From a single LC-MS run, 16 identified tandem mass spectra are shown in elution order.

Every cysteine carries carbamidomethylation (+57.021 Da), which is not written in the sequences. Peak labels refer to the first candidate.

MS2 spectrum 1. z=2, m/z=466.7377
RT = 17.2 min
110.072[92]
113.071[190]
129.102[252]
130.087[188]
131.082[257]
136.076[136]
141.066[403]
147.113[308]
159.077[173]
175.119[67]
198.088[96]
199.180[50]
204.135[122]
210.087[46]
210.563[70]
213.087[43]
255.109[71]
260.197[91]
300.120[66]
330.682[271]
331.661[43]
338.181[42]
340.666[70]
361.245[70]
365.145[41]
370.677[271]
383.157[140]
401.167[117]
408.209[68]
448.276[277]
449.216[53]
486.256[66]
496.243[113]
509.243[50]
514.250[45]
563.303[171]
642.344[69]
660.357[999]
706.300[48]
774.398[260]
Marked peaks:
129.102	y1-H2O+
130.087	y1-NH3+
131.082	a2+
141.066	b2-H2O+
147.113	y1+
159.077	b2+
213.087	int. PD
255.109	b3-H2O+
260.197	y2+
300.120	int. PDS
330.682	y6++
361.245	y3+
401.167	int. PDST
448.276	y4+
514.250	int. PDSTI
563.303	y5+
642.344	y6-H2O+
660.357	y6+
774.398	y7+
ID: GTNPDSTIK (firm, 99%)
Modified residues: none; Formula: C38H65N11O16

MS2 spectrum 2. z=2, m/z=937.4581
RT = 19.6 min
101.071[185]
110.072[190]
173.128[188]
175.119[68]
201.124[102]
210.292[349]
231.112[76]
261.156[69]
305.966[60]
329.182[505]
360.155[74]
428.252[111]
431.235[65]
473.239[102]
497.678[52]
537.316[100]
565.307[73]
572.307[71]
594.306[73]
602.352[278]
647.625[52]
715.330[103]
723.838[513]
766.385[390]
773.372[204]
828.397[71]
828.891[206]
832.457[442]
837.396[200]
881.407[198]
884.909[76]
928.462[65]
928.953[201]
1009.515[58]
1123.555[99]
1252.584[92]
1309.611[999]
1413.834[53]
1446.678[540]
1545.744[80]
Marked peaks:
101.071	imm. Q
110.072	imm. H
173.128	a2+
175.119	y1+
201.124	b2+
329.182	b3+
428.252	b4+
431.235	y4+
537.316	a5+
565.307	b5+
594.306	y5+
715.330	y13-NH3++
723.838	y13++
766.385	y7+
773.372	y14++
828.397	y15-H2O++
828.891	y15-NH3++
837.396	y15++
881.407	y8+
928.462	prec-H2O++
928.953	prec-NH3++
1009.515	y9+
1123.555	y10+
1252.584	y11+
1309.611	y12+
1446.678	y13+
1545.744	y14+
ID: SIQVHGENKDTAYAGQR (firm, 99%)
Modified residues: none; Formula: C78H124N26O28

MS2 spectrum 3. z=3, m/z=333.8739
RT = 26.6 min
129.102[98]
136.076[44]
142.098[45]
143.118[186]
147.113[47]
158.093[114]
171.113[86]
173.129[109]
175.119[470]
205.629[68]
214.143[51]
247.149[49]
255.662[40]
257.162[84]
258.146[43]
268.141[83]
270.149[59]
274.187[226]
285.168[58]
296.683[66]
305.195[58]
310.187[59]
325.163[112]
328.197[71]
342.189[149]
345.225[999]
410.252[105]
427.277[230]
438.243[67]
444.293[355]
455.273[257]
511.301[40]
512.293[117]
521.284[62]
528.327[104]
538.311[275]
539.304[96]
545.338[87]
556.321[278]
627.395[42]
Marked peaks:
143.118	int. GL-CO
158.093	y1-NH3+
171.113	int. GL
175.119	y1+
257.162	y2-NH3+
268.141	b2-NH3+
270.149	b5-NH3++
274.187	y2+
285.168	b2+
325.163	b3-NH3+
328.197	b6++
342.189	b3+
345.225	y3+
427.277	y8-H2O++
438.243	b4-NH3+
444.293	y4+
455.273	b4+
528.327	a5+
538.311	b5-H2O+
545.338	y5+
556.321	b5+
ID: QRGLTVAVR (firm, 99%)
Modified residues: none; Formula: C42H78N16O12

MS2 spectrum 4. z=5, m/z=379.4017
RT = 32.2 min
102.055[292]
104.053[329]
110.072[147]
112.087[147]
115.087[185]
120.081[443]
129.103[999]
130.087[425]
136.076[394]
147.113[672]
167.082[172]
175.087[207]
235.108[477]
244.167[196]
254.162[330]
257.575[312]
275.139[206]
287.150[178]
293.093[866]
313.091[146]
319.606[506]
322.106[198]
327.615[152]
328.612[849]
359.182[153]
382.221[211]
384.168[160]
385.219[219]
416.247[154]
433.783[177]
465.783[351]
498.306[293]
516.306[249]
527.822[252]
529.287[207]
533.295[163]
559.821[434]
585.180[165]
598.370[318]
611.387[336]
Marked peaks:
104.053	imm. M
112.087	imm. R-NH3
120.081	imm. F
129.103	y1-H2O+
130.087	y1-NH3+
147.113	y1+
235.108	a2+
382.221	int. RPQ
416.247	y7++
433.783	y8-CH4SO++
465.783	y8++
516.306	y9++
527.822	y10-CH4SO++
529.287	int. FRPQ
559.821	y10++
611.387	y6-CH4SO+
ID: DFRPQMSTVRPGVM[Oxidation]KK (good, 90%)
Modified residues: oxidation on M14; Formula: C81H137N25O23S2

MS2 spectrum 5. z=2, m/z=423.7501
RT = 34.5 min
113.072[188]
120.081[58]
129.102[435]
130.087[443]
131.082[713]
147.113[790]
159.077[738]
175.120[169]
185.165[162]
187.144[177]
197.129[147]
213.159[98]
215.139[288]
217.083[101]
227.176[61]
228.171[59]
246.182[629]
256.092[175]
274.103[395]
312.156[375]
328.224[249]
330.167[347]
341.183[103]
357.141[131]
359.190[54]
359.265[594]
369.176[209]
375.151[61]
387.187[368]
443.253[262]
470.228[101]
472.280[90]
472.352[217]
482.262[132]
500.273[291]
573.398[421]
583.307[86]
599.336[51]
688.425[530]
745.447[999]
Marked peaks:
129.102	y1-H2O+
130.087	y1-NH3+
131.082	a2+
147.113	y1+
159.077	b2+
185.165	int. LV-CO
187.144	int. TI-CO
197.129	int. TI-H2O
213.159	int. LV
215.139	int. TI
217.083	int. DT
227.176	int. IL
228.171	y2-H2O+
246.182	y2+
256.092	b3-H2O+
274.103	b3+
312.156	int. DTI-H2O
328.224	int. TIL
330.167	int. DTI
357.141	b4-H2O+
359.265	y3+
375.151	b4+
387.187	int. GDTI
443.253	int. DTIL
470.228	b5-H2O+
472.352	y4+
573.398	y5+
583.307	b6-H2O+
688.425	y6+
745.447	y7+
ID: TGDTILVK (firm, 99%)
Modified residues: none; Formula: C37H67N9O13

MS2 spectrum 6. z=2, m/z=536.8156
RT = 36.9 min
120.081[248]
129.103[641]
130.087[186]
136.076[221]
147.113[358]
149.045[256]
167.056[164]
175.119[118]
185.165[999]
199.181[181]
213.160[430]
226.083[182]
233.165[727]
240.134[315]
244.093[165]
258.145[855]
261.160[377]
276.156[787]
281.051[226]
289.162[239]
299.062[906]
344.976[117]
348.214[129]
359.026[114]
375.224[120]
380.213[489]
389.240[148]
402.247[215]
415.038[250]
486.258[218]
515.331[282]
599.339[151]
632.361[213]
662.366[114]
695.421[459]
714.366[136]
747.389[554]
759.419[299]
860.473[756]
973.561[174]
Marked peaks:
129.103	y1-H2O+
130.087	y1-NH3+
147.113	y1+
185.165	a2+
213.160	b2+
375.224	y3+
486.258	int. IDEK
632.361	y5+
747.389	y6+
860.473	y7+
973.561	y8+
ID: VLIDEKLDK (firm, 99%)
Modified residues: none; Formula: C48H85N11O16
Probably mixed in: ENAPM[Oxidation]IIGGR [z=2] - y1+ 175.119, b2+ 244.093, y3+ 289.162, y4+ 402.247, y5+ 515.331, y6+ 662.366, y7+ 759.419

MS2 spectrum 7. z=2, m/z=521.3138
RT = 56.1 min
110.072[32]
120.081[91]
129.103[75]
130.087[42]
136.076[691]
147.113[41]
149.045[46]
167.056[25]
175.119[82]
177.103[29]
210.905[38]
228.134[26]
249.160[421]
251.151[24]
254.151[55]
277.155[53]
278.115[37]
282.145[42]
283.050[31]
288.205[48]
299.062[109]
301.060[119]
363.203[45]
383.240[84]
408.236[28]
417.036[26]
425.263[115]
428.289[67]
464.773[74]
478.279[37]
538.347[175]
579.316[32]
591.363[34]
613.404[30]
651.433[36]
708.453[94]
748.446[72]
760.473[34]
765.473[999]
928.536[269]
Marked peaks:
110.072	imm. H
136.076	imm. Y
175.119	y1+
228.134	int. GGI
249.160	a2+
251.151	int. LH
277.155	b2+
278.115	int. YGG
288.205	y2+
383.240	y7++
408.236	y3-NH3+
425.263	y3+
464.773	y8++
538.347	y4+
651.433	y5+
708.453	y6+
748.446	y7-NH3+
765.473	y7+
928.536	y8+
ID: LYGGILHLR (firm, 99%)
Modified residues: none; Formula: C49H80N14O11

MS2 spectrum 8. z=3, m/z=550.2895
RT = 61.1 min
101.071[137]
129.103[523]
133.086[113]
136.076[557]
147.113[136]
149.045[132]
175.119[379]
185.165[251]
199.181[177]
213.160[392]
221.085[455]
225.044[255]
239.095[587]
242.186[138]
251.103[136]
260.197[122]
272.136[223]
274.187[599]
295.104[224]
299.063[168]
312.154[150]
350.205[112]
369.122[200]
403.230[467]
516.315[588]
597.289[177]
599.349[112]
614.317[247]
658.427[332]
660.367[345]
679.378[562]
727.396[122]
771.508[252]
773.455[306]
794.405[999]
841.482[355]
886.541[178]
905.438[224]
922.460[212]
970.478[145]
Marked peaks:
101.071	imm. Q
136.076	imm. Y
175.119	y1+
242.186	b2+
274.187	y2+
403.230	y3+
516.315	y4+
597.289	b5-NH3+
614.317	b5+
679.378	y5+
727.396	b6+
794.405	y6+
905.438	y7-NH3+
922.460	y7+
970.478	b8+
ID: IKEENLQDYLEVR (firm, 99%)
Modified residues: none; Formula: C72H117N19O25

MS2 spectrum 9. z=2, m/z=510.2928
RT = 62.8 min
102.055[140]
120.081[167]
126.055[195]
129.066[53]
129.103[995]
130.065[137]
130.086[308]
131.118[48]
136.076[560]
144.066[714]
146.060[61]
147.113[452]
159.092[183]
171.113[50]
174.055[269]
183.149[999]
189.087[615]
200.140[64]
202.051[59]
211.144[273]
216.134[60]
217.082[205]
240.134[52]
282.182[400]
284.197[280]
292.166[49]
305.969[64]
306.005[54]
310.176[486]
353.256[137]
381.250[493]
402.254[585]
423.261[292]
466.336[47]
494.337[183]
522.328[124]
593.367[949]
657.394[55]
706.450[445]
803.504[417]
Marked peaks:
129.103	y1-H2O+
130.086	y1-NH3+
136.076	imm. Y
147.113	y1+
171.113	int. AV
183.149	int. PI-CO
189.087	a2+
211.144	int. PI
217.082	b2+
282.182	int. PIA
284.197	int. IAV
292.166	y2-H2O+
310.176	y2+
381.250	int. PIAV
402.254	y7++
423.261	y3+
494.337	int. PIAVI
522.328	y4+
593.367	y5+
657.394	int. PIAVIY
706.450	y6+
803.504	y7+
ID: DTPIAVIYK (firm, 99%)
Modified residues: none; Formula: C48H78N10O14

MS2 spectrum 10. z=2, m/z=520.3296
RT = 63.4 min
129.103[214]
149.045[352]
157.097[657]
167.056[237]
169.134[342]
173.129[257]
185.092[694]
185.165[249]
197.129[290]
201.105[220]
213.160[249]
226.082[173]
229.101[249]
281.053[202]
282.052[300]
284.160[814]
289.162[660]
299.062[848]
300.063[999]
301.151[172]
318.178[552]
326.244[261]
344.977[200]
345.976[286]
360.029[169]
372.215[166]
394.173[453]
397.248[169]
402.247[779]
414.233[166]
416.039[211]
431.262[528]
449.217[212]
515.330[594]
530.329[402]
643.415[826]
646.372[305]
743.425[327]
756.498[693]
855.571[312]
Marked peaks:
129.103	y1-H2O+
157.097	a2+
185.092	b2+
284.160	b3+
301.151	y3-NH3+
318.178	y3+
326.244	int. VIL
397.248	b4+
414.233	y4-NH3+
431.262	y4+
530.329	y5+
643.415	y6+
756.498	y7+
855.571	y8+
ID: SPVILVINGK (firm, 99%)
Modified residues: none; Formula: C48H86N12O13

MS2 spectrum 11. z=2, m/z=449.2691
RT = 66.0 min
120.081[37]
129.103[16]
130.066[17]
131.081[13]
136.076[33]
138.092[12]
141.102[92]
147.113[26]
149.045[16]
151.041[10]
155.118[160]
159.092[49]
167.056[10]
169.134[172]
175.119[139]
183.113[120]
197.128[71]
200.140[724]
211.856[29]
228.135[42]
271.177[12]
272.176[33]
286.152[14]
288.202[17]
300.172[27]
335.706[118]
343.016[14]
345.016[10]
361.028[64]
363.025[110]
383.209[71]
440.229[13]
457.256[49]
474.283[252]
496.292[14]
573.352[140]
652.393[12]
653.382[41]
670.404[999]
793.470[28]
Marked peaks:
159.092	imm. W
169.134	int. PV-CO
175.119	y1+
197.128	int. PV
200.140	a2+
228.135	b2+
271.177	y2-NH3+
272.176	int. WI-CO
288.202	y2+
300.172	int. WI
335.706	y5++
383.209	int. PVW
457.256	y3-NH3+
474.283	y3+
496.292	int. IPVW
573.352	y4+
653.382	y5-NH3+
670.404	y5+
ID: NIPVWIR (firm, 99%)
Modified residues: none; Formula: C43H68N12O9

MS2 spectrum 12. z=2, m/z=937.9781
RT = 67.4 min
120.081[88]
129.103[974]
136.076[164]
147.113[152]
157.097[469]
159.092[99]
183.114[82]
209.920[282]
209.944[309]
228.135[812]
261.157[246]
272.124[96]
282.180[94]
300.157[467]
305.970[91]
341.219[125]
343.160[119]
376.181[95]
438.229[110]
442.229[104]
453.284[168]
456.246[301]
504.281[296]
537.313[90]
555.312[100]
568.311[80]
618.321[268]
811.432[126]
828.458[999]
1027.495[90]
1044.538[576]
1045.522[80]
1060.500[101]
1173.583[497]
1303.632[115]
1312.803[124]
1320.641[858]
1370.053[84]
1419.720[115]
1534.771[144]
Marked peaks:
120.081	imm. F
129.103	a2+
147.113	y1+
157.097	b2+
228.135	b3+
261.157	y2+
300.157	int. ALD
341.219	b4+
376.181	y3+
438.229	b5-H2O+
453.284	int. PLNK
456.246	b5+
504.281	y4+
537.313	b6-H2O+
555.312	b6+
568.311	int. PLNKD
618.321	y5+
811.432	y7-NH3+
828.458	y7+
1027.495	y9-NH3+
1044.538	y9+
1173.583	y10+
1303.632	y11-NH3+
1320.641	y11+
1419.720	y12+
ID: GVALDVFESEPLNKDNK (firm, 99%)
Modified residues: none; Formula: C82H131N21O29

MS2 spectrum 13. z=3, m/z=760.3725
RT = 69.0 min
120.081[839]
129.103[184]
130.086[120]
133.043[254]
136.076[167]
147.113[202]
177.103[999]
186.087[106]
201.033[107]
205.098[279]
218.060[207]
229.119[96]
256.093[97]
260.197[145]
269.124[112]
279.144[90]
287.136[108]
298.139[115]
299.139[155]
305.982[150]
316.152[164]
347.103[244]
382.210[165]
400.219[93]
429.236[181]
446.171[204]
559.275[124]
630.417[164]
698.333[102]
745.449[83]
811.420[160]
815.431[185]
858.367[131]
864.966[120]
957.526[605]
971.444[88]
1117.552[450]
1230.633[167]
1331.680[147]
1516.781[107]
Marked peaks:
120.081	imm. F
129.103	y1-H2O+
130.086	y1-NH3+
133.043	imm. C(cam)
147.113	y1+
177.103	a2+
186.087	int. GQ
205.098	b2+
218.060	int. GC
229.119	int. EV
260.197	y2+
269.124	int. GQT-H2O
287.136	int. GQT
347.103	int. GCE
400.219	int. IGQT
446.171	int. GCEV
559.275	y9++
630.417	y5+
698.333	int. PDDKEI
745.449	y6+
815.431	y14++
864.966	y15++
957.526	y8+
1117.552	y9+
1230.633	y10+
1331.680	y11+
1516.781	y13+
ID: GFGCEVIGQTICPDDKEIIK (firm, 99%)
Modified residues: only the fixed ones; Formula: C98H159N25O33S2

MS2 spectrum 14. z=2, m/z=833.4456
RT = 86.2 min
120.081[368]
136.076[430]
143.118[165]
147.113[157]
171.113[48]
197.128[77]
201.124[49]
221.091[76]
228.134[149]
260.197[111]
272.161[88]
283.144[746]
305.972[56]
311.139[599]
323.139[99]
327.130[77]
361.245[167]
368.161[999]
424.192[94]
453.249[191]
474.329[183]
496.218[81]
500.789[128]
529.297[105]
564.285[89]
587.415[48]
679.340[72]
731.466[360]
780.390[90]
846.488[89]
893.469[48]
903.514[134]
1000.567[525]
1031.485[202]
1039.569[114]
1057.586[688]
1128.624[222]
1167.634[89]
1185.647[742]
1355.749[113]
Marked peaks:
120.081	imm. F
136.076	imm. Y
143.118	int. GI-CO
147.113	y1+
171.113	int. GI
201.124	int. SL
221.091	int. YG
228.134	int. GIG
260.197	y2+
283.144	a2+
311.139	b2+
327.130	int. GPGD
361.245	y3+
368.161	b3+
474.329	y4+
500.789	y10++
529.297	y11++
587.415	y5+
731.466	y7+
846.488	y8+
903.514	y9+
1000.567	y10+
1039.569	y11-H2O+
1057.586	y11+
1128.624	y12+
1167.634	y13-H2O+
1185.647	y13+
1355.749	y15+
ID: FYGIGAGPGDGSLLTIK (firm, 99%)
Modified residues: none; Formula: C77H120N18O23

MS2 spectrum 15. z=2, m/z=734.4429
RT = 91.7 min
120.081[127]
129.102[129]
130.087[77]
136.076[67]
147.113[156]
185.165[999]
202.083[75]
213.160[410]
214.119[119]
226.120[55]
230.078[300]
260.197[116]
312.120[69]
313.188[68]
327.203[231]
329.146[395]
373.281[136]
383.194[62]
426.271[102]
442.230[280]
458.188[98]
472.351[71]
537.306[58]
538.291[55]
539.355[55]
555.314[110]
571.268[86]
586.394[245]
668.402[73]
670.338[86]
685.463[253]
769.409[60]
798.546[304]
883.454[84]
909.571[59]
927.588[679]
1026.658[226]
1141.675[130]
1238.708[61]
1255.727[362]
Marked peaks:
129.102	y1-H2O+
130.087	y1-NH3+
147.113	y1+
185.165	a2+
202.083	int. ND-CO
213.160	b2+
214.119	int. VN
230.078	int. ND
260.197	y2+
313.188	int. VNV
327.203	b3+
329.146	int. VND
373.281	y3+
426.271	int. LVNV
442.230	b4+
458.188	int. NDVE
472.351	y4+
586.394	y5+
670.338	b6+
685.463	y6+
798.546	y7+
909.571	y8-H2O+
927.588	y8+
1026.658	y9+
1141.675	y10+
1238.708	y11-NH3+
1255.727	y11+
ID: LVNDVELVNVLIK (firm, 99%)
Modified residues: none; Formula: C67H118N16O20

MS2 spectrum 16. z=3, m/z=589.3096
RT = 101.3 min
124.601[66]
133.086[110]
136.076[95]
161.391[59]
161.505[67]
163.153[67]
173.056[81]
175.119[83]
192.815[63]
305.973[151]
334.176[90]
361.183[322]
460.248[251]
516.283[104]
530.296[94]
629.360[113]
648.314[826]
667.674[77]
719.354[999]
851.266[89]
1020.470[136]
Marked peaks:
136.076	imm. Y
175.119	y1+
334.176	b3+
361.183	y3+
460.248	y4+
530.296	b5-H2O+
629.360	b6-H2O+
648.314	y6+
719.354	y7+
1020.470	y10+
ID: YGILTVVDSVAGMVGER (good, 90%)
Modified residues: none; Formula: C77H128N20O25S

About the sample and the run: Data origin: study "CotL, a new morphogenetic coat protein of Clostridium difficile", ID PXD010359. Organism: Clostridioides difficile 630. Sample details: strain: 630; material: spores; extract: total spore proteins, urea 8 M. The digesting enzyme was trypsin. Spectra were acquired by HCD fragmentation; the instrument was Q Exactive HF.